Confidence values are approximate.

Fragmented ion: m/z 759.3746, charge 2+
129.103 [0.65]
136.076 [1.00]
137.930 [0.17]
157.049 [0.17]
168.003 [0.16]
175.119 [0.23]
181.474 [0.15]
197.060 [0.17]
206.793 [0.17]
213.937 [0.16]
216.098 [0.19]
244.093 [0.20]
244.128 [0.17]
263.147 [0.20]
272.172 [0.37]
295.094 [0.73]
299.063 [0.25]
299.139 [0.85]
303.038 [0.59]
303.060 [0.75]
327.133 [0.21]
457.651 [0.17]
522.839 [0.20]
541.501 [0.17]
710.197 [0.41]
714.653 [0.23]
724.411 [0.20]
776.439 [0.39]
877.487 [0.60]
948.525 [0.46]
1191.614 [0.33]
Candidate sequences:
* YYNEATGGKYVPR [very high, 99%]
Calculated mass: 1516.7310 Da | Error: +2.4 ppm | Cleavages seen: 6 of 12 | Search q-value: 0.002 | Precursor neutral mass: 1516.735 Da | Cleavage: one end was not made by the enzyme | Stretches of unproven order: N3-E4, G7-V11
Identified fragments:
imm(Y) 136.08
y1+ 175.12
internal TGG 216.10
internal NE 244.09
y2+ 272.17
a2+ 299.14
b2+ 327.13
y7+ 776.44
y8+ 877.49
y9+ 948.53
y11+ 1191.61

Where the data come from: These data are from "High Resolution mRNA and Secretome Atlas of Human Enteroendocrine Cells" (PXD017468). The sample was taken from Homo sapiens. Recorded for this sample: material: organoid conditioned medium; treatment: forskolin; dose: 10 µM; time: 24 h secretion after 5 days differentiation; extract: 10 kDa filtrate, endogenous peptides. Digest: trypsin. Acquired on Q Exactive HF with HCD.